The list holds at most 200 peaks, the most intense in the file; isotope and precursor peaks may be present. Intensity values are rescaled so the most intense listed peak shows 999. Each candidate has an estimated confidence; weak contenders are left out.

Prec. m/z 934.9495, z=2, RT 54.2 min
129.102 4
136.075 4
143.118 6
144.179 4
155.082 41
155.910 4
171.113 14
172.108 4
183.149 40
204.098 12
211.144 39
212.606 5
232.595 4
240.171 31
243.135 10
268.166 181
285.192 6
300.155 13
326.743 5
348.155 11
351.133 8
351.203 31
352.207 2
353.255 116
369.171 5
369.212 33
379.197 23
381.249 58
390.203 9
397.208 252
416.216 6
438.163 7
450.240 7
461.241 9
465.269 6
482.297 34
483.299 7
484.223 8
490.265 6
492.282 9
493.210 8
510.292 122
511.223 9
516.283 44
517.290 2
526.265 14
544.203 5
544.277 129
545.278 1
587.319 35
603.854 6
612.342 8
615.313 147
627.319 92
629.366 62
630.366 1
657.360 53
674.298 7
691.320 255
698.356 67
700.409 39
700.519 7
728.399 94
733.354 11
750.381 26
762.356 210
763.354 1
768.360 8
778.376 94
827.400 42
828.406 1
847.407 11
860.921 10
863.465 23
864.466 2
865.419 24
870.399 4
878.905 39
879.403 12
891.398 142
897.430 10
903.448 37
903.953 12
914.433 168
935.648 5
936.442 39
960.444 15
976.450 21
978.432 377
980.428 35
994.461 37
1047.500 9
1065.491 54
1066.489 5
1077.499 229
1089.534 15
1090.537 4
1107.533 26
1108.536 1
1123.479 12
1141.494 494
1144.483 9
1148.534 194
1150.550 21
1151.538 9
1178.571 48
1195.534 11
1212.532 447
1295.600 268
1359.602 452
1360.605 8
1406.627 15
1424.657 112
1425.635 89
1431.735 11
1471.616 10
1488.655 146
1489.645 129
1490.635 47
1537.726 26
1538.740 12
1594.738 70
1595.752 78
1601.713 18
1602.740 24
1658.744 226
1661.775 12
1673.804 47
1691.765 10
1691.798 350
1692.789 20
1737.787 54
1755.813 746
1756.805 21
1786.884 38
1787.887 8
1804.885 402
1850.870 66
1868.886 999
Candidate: IPGLEFAYSEAPRSM(ox)QG (99%)
PTMs: oxidation on M15
Calculated monoisotopic mass: 1867.8774 Da
Precursor mass error: +3.7 ppm
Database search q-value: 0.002
Protein: Solute carrier family 15 member 3 (SLC15A3, Q8IY34)
Position in protein: 477-493
Neutral mass: 1867.884 Da
Peak identities: parent+ = 1868.89, y16+ = 1755.81, y10+ = 1141.49, y12+ = 1359.60, y11+ = 1212.53, y9+ = 978.43, y16-CH4SO+ = 1691.80, y12-CH4SO+ = 1295.60, y6+ = 691.32, internal PGLE = 397.21, y10-CH4SO+ = 1077.50, y15+ = 1658.74, y7+ = 762.36, y11-CH4SO+ = 1148.53, b3+ = 268.17, y9-CH4SO+ = 914.43, internal PGLEFA = 615.31, y13+ = 1488.66, y8+ = 891.40, internal PGLEF = 544.28, b5+ = 510.29, a4+ = 353.26, b7+ = 728.40, y6-CH4SO+ = 627.32, y7-CH4SO+ = 698.36, a6+ = 629.37, b4+ = 381.25, y16-H2O+ = 1737.79, b6+ = 657.36, b11+ = 1178.57, y8-CH4SO+ = 827.40, internal PG = 155.08, a2+ = 183.15, b2+ = 211.14, a5+ = 482.30, a3+ = 240.17, b10+ = 1107.53, y14-CH4SO+ = 1537.73, y16+ isotope = 1756.81, y16-CH4SO+ isotope = 1692.79, y14+ = 1601.71, b10-H2O+ = 1089.53, internal GL = 171.11, internal GLE = 300.16, y2+ = 204.10, y14-CH4SO+ isotope = 1538.74, y10-H2O+ = 1123.48, b13+ = 1431.74, internal EFA = 348.16, b16++ = 897.43, y13-NH3+ = 1471.62, internal LE = 243.14, b5-H2O+ = 492.28, internal LEFA = 461.24, internal EFAY = 511.22, internal LEF = 390.20, y3+ = 351.13, y12+ isotope = 1360.61, y6-NH3+ = 674.30, a5+ isotope = 483.30, y4+ = 438.16, internal GL-CO = 143.12, b10-H2O+ isotope = 1090.54, imm Y = 136.08, internal PGLEF isotope = 545.28, y7+ isotope = 763.35, a6+ isotope = 630.37, b10+ isotope = 1108.54, y8-CH4SO+ isotope = 828.41

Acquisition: Sample source (organism): Homo sapiens. The study identifies influenza B virus peptides presented by HLA-B*07:02, -B*08:01 and -B*35:01, using C1R B-lymphoblastoid cells transfected with each allele, infected with influenza B or left uninfected, and profiling HLA class I immunopeptidomes. This deposit holds the uninfected C1R.B*07:02 and C1R.B*35:01 samples, each split into 9 peptide fraction pools. Conditions of this sample: strain: C1R.B*07:02; material: B-lymphoblastoid cells; genotype: transfected with HLA-B*07:02; treatment: uninfected; extract: HLA class I peptides immunopurified with W6/32 antibody; fraction: pool 4. Measurement was carried out with no protease digestion. The instrument in this experiment was Q Exactive.